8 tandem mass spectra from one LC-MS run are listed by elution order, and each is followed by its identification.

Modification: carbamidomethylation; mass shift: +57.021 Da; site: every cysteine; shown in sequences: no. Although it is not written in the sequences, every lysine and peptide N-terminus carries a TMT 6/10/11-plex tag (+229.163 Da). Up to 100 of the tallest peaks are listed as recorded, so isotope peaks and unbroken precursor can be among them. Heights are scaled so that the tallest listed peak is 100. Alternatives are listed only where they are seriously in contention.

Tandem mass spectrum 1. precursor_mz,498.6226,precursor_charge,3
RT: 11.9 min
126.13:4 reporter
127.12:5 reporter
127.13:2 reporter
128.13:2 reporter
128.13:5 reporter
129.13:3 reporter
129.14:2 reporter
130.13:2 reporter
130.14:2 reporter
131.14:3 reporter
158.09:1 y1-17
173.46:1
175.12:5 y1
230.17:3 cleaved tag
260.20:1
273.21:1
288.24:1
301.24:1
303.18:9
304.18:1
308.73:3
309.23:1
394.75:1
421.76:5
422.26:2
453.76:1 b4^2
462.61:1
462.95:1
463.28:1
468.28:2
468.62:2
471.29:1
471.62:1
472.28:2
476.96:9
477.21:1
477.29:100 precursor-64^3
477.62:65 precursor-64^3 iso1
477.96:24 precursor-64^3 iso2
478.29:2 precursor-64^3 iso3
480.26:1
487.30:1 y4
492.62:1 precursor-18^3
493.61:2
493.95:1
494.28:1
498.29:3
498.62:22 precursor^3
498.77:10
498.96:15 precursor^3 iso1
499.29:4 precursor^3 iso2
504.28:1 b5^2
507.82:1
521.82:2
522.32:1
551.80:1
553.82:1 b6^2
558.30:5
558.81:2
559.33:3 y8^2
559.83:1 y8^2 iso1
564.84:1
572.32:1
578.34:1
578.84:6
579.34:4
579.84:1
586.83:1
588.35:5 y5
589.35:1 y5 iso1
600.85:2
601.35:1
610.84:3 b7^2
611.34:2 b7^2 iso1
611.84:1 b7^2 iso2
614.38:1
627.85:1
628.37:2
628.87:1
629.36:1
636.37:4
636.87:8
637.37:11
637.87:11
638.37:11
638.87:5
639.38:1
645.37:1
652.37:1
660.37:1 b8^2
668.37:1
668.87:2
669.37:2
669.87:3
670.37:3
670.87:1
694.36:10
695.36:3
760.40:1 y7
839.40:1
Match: M[+15.9949]KGDTVNVR
Match confidence: probable, 90%
Precursor error: +1.5 ppm; Intensity explained: 62%; Protein: Outer dense fiber protein 2 (ODF2, Q5BJF6)

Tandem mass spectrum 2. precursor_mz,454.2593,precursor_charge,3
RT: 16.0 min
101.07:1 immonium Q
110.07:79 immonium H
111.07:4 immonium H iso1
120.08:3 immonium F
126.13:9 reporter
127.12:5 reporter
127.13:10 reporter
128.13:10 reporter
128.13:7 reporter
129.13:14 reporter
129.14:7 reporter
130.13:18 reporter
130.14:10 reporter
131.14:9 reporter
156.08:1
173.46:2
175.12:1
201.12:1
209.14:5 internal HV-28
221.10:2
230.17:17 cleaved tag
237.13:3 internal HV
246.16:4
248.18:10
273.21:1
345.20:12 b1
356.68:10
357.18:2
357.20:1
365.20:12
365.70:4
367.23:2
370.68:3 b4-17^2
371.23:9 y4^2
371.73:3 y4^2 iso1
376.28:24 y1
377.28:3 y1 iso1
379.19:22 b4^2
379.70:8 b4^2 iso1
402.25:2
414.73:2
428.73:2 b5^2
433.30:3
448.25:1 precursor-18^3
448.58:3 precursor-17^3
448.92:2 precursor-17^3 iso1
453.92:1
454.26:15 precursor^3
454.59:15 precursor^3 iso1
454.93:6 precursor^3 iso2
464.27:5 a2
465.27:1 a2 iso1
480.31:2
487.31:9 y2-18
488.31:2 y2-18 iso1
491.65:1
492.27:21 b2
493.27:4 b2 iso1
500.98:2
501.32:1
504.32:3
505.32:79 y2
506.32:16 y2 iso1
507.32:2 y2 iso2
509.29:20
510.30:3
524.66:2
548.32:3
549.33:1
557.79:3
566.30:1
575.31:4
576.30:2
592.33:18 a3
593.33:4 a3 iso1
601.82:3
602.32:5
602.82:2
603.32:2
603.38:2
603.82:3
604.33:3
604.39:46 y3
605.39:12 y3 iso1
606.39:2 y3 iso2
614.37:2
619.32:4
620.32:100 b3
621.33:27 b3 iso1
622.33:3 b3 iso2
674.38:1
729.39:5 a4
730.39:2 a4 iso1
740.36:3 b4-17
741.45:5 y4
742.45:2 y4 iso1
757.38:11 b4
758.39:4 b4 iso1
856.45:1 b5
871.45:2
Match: DFQHVEK
Match confidence: confident, 99%
Precursor error: +0.6 ppm; Intensity explained: 84%; Protein: Signal-transducing adaptor protein 2 (STAP2, Q9UGK3)

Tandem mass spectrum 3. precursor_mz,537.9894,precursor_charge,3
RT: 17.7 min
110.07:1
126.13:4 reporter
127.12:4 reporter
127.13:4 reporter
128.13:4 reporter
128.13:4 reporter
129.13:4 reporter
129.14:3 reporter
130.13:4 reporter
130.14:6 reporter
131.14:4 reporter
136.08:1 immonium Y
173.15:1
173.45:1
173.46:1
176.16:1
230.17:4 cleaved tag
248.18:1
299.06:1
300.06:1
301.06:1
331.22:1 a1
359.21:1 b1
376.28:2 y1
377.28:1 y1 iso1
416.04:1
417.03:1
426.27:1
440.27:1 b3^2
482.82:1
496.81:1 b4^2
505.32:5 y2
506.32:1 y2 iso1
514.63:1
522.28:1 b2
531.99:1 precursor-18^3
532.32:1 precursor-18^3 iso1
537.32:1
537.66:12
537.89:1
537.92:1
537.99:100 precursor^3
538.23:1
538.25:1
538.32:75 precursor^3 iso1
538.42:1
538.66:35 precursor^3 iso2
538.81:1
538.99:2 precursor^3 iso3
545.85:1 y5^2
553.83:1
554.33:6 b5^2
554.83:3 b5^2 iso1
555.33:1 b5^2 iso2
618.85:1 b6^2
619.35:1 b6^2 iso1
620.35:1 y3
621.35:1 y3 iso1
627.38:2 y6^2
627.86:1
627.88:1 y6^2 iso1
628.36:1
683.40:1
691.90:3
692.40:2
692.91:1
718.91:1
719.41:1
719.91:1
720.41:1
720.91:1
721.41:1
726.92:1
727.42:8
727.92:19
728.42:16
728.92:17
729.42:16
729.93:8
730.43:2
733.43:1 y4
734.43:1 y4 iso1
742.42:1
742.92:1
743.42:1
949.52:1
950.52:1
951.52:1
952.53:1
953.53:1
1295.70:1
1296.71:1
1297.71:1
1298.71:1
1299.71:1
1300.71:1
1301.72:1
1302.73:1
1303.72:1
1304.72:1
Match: EYKIDEK
Match confidence: confident, 99%
Precursor error: -1.5 ppm; Intensity explained: 68%; Protein: UV excision repair protein RAD23 homolog B (RAD23B, P54727)

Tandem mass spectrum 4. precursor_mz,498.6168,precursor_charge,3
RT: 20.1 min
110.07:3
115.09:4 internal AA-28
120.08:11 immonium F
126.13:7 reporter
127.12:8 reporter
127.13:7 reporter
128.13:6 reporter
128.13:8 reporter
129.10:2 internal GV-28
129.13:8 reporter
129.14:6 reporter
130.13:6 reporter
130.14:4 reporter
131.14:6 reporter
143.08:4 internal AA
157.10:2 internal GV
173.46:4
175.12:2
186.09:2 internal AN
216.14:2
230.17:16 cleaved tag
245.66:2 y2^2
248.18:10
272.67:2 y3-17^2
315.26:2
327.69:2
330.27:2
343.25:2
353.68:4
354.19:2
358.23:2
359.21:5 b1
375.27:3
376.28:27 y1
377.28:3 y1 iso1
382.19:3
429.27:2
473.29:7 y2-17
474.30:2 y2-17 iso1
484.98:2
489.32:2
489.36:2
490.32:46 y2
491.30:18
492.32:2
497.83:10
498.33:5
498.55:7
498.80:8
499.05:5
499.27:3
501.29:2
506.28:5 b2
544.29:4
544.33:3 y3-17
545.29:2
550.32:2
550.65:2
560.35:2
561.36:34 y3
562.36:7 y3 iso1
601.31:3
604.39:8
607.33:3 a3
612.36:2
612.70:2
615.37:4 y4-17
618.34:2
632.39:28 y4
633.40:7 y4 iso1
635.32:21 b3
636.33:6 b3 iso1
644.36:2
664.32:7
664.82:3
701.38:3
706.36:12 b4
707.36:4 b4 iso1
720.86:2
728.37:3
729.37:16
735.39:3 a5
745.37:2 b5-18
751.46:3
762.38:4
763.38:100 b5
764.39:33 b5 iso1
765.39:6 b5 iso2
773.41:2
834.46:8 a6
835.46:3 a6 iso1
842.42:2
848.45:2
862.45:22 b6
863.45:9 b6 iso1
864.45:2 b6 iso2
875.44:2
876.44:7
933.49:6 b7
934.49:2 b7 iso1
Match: EFEAGVAANK
Match confidence: confident, 99%
Precursor error: -0.4 ppm; Intensity explained: 73%; Protein: Cilia- and flagella-associated protein 53 (CFAP53, Q96M91)

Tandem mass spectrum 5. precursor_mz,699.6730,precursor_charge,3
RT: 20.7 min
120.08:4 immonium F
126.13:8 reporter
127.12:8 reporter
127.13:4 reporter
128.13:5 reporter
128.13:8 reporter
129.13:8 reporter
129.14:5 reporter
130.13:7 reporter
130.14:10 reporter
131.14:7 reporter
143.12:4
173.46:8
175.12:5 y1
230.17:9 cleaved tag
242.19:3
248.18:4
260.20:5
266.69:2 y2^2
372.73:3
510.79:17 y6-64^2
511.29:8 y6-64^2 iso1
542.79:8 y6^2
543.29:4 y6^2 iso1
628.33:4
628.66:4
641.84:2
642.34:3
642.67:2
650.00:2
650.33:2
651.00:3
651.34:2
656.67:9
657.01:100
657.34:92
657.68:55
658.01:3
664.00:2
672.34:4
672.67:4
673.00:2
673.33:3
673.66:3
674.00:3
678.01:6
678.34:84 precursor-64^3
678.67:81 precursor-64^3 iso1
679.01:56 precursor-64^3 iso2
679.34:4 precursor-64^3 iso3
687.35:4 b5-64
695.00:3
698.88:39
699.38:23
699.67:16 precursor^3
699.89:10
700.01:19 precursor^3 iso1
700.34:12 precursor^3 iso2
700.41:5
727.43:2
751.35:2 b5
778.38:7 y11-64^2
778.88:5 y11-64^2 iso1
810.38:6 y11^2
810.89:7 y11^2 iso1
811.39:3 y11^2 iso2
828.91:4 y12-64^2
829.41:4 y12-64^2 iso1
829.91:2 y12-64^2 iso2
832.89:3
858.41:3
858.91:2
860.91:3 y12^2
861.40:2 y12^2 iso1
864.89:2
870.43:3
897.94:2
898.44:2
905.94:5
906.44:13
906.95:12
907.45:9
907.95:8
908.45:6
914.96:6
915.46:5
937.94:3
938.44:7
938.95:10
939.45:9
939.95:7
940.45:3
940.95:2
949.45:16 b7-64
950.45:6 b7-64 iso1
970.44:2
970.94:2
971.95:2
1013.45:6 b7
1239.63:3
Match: M[+15.9949]TGSEFDFEEM[+15.9949]KR
Match confidence: probable, 90%
Precursor error: +0.5 ppm; Intensity explained: 46%; Protein: Rab GDP dissociation inhibitor beta (GDI2, P50395)

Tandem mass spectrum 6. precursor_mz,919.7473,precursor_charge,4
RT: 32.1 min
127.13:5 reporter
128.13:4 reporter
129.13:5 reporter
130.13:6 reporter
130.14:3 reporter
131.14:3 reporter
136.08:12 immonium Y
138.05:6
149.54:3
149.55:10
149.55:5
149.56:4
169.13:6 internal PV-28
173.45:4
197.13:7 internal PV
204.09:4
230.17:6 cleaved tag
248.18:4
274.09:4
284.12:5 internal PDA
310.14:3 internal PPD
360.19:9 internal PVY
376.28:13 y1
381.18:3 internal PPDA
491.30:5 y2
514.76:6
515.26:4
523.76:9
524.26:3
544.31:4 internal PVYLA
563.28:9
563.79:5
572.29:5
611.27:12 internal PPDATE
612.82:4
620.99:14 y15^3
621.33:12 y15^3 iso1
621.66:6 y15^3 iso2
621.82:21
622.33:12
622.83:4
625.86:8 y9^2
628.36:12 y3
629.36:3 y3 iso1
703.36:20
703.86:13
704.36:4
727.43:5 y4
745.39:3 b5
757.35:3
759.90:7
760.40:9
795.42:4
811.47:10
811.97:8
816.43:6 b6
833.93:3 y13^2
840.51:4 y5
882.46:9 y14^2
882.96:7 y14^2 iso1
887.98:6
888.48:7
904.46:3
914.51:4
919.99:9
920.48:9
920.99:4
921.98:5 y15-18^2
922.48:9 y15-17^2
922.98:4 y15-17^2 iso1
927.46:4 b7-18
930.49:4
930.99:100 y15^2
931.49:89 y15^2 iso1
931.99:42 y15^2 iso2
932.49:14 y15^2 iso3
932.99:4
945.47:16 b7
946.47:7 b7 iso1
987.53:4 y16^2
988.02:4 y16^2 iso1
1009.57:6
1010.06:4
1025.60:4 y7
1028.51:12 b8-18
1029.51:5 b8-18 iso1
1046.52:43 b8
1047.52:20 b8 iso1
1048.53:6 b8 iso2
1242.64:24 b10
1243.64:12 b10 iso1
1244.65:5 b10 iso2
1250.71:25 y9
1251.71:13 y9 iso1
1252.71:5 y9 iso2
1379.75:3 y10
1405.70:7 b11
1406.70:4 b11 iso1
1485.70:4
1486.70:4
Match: TVEEGAETPVYLALLPPDATEPQGQLVHDK
Match confidence: confident, 99%
Precursor error: +4.1 ppm; Intensity explained: 72%; Protein: Carbonyl reductase [NADPH] 3 (CBR3, O75828)

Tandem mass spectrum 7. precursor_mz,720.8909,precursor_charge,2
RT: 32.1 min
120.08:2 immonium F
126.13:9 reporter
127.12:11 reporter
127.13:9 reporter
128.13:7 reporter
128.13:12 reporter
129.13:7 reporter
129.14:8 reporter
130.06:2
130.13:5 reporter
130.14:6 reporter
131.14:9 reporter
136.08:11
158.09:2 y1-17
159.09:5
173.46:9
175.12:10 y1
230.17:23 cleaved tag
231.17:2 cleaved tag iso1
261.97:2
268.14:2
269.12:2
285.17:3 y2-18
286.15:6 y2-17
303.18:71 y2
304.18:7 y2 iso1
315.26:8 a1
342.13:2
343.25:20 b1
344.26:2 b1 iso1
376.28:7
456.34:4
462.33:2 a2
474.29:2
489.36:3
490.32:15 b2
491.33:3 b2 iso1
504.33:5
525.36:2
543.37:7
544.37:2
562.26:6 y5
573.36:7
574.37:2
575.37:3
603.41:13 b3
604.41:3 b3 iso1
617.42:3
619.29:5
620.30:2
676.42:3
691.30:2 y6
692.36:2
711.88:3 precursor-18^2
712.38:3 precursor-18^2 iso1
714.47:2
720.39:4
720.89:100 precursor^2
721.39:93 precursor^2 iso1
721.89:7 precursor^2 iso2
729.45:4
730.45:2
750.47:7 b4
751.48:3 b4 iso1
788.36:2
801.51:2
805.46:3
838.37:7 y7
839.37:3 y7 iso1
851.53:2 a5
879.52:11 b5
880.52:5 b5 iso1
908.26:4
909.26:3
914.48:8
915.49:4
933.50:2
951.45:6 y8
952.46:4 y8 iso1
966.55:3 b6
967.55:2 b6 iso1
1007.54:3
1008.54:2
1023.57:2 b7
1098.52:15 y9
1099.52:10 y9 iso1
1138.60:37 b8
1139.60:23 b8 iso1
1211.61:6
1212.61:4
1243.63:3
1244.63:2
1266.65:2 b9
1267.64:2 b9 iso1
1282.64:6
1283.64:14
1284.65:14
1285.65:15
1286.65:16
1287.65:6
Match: LFLFESGDQR
Match confidence: confident, 99%
Precursor error: +4.2 ppm; Intensity explained: 74%; Protein: Cilia- and flagella-associated protein 57 (CFAP57, Q96MR6)

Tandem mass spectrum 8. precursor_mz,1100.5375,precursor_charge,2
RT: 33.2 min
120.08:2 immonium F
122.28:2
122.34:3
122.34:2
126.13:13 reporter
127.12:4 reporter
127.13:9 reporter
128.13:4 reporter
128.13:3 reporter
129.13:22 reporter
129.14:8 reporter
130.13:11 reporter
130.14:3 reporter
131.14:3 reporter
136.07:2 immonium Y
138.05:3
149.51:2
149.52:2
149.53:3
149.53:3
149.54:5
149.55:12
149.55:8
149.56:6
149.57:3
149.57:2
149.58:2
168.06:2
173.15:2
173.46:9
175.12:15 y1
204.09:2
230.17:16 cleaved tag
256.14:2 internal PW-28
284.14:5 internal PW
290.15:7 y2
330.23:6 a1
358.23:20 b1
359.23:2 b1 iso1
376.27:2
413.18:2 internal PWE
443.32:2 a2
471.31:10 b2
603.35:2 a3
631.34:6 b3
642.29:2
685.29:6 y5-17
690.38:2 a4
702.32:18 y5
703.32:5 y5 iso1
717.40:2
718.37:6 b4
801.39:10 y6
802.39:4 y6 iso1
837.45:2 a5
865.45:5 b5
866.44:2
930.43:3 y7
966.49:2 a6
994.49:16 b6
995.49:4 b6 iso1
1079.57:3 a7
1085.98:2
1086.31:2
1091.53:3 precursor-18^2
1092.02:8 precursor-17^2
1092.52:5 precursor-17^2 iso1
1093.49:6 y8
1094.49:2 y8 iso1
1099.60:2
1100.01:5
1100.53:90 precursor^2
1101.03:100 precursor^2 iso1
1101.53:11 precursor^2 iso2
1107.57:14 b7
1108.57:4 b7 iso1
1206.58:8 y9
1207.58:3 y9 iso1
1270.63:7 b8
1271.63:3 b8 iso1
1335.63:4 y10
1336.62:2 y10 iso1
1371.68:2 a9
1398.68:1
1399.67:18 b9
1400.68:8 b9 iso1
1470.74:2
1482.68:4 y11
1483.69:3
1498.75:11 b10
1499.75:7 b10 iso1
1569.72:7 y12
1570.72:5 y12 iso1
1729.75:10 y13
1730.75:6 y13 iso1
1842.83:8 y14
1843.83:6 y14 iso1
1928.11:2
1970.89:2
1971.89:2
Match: QLCSFEIYEVPWEDR
Match confidence: confident, 99%
Precursor error: +4.3 ppm; Intensity explained: 86%; Protein: Cystatin-S (CST4, P01036)

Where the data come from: The sample originates from Homo sapiens. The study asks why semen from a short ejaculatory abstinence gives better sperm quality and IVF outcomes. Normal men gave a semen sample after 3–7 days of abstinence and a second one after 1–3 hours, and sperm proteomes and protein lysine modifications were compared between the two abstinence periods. Sample details: material: sperm from semen; clinical group: normal. Digest: trypsin. Fragmentation by HCD; spectra measured on Orbitrap Fusion.